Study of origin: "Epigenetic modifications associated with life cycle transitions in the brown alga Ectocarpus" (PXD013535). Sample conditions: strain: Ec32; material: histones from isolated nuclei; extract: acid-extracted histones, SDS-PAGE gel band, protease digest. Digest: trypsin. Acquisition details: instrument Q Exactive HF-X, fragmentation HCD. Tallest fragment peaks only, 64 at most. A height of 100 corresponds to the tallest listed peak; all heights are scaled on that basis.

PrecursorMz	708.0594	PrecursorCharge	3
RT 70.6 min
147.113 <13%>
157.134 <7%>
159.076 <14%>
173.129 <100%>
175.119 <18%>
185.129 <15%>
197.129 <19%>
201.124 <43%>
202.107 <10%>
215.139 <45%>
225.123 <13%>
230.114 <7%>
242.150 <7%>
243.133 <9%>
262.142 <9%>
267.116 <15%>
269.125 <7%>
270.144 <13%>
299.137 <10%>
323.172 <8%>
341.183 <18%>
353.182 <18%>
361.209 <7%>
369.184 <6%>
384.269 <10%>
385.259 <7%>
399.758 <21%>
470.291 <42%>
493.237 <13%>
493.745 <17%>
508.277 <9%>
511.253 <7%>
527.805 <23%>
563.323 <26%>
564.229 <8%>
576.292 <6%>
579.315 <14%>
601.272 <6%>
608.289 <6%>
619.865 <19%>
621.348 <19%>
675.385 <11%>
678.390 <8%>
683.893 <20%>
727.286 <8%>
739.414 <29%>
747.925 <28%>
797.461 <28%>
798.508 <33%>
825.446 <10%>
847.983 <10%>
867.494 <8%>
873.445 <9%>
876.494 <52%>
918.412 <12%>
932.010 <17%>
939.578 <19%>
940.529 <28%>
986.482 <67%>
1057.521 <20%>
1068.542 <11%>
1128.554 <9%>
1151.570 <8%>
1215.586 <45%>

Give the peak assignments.
157.134: LA-CO internal, 159.076: GT internal, 173.129: TV-CO internal, 175.119: y1, 185.129: LA internal, 201.124: TV internal, 215.139: a2, 225.123: b2-H2O, 242.150: IQ internal, 243.133: b2, 353.182: b3-H2O, 384.269: y6 2+, 385.259: y3, 470.291: y8 2+, 511.253: b5-H2O, 527.805: y9 2+, 563.323: y10 2+, 619.865: y11 2+, 675.385: y12-NH3 2+, 683.893: y12 2+, 739.414: y13-NH3 2+, 747.925: y13 2+, 797.461: y14 2+, 847.983: y15 2+, 867.494: y16-H2O 2+, 876.494: y16 2+, 932.010: y17-NH3 2+, 939.578: y8, 940.529: y17 2+

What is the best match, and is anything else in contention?
EIQGTVQQLAN[Deamidated]GDLLRPLR
Estimated confidence: secure, 99%

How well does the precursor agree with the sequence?
The m/z should be 708.0587 in theory, so the error is +1.0 ppm.

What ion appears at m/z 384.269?
Identity of m/z 384.269: y6 2+ - the last 6 residues (LLRPLR), charge 2+.